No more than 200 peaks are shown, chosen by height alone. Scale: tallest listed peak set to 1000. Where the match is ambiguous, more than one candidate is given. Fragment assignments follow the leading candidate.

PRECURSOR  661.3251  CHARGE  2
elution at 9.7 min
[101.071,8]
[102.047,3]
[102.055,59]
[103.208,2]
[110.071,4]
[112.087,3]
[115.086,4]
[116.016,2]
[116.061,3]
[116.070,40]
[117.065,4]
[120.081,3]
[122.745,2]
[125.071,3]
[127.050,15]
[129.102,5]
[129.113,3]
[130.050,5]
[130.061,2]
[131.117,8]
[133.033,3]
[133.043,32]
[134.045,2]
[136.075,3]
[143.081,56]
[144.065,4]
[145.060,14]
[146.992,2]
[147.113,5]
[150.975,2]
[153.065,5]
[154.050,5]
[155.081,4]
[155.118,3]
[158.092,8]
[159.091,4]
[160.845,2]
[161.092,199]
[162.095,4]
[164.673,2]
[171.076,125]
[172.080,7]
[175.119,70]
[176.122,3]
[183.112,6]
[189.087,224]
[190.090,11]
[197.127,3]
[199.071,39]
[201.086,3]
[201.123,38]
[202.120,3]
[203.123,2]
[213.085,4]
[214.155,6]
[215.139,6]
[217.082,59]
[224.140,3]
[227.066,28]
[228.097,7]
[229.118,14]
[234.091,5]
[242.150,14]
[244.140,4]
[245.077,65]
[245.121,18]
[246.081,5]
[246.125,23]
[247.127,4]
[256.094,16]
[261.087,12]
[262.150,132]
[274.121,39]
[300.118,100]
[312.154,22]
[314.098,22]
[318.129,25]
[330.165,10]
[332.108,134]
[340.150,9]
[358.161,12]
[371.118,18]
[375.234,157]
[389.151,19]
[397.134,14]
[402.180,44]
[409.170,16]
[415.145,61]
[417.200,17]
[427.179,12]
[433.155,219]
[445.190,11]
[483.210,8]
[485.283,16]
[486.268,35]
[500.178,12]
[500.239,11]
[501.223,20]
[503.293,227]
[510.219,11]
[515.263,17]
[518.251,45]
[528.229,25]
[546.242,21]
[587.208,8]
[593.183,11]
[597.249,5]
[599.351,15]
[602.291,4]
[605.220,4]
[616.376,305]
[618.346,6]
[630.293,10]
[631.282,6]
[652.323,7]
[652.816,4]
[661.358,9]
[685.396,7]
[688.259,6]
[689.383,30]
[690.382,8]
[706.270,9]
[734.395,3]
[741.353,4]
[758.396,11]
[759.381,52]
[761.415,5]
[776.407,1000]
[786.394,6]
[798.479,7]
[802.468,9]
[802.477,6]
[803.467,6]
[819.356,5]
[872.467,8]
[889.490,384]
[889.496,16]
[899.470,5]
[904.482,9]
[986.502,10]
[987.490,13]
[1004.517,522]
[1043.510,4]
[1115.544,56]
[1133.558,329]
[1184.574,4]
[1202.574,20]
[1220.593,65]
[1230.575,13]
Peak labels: {"175.119": "y1 +R", "262.150": "y2 +S", "375.234": "y3 +L", "503.293": "y4 +Q", "616.376": "y5 +L", "776.407": "y6 +C[+57.0215]", "889.490": "y7 +I", "1004.517": "y8 +D", "1133.558": "y9 +E", "1220.593": "y10 +S", "189.087": "b2 +TS", "318.129": "b3 +E", "433.155": "b4 +D", "546.242": "b5 +I", "706.270": "b6 +C[+57.0215]", "819.356": "b7 +L", "158.092": "y1-17", "244.140": "y2-18", "245.121": "y2-17", "485.283": "y4-18", "486.268": "y4-17", "599.351": "y5-17", "758.396": "y6-18", "759.381": "y6-17", "872.467": "y7-17", "986.502": "y8-18", "987.490": "y8-17", "1115.544": "y9-18", "1202.574": "y10-18", "602.291": "y10-17(2+)", "171.076": "b2-18", "300.118": "b3-18", "415.145": "b4-18", "528.229": "b5-18", "688.259": "b6-18", "161.092": "a2", "652.323": "precursor-18(2+)", "652.816": "precursor-17(2+)", "183.112": "int. LS-18", "199.071": "int. SE-18", "201.123": "int. LS", "214.155": "int. LQ-28", "217.082": "int. SE", "227.066": "int. ED-18", "229.118": "int. DI", "242.150": "int. LQ", "245.077": "int. ED", "246.125": "int. IC[+57.0215]-28", "274.121": "int. IC[+57.0215]", "314.098": "int. SED-18", "332.108": "int. SED", "340.150": "int. EDI-18", "358.161": "int. EDI", "389.151": "int. DIC[+57.0215]", "402.180": "int. C[+57.0215]LQ", "445.190": "int. SEDI", "515.263": "int. IC[+57.0215]LQ", "101.071": "Imm-Q", "102.055": "Imm-E", "112.087": "Imm-R-17", "129.113": "Imm-R", "133.043": "Imm-C(cam)", "134.045": "Imm-C(cam) iso1", "162.095": "a2 iso1", "172.080": "b2-18 iso1", "176.122": "y1 iso1", "190.090": "b2 iso1", "246.081": "int. ED iso1", "247.127": "int. IC[+57.0215]-28 iso1"}
Putative IDs:
1. TSEDIC[+57.0215]LQLSR | near certain, 99%
Modifications: carbamidomethylation on C6
Precursor mass error: +1.0 ppm
Matched intensity: 88%
Cleavages seen: 10 of 10

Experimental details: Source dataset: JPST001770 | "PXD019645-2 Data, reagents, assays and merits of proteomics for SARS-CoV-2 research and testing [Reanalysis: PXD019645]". Peptides were produced with trypsin as the protease. Run on Orbitrap Fusion Lumos.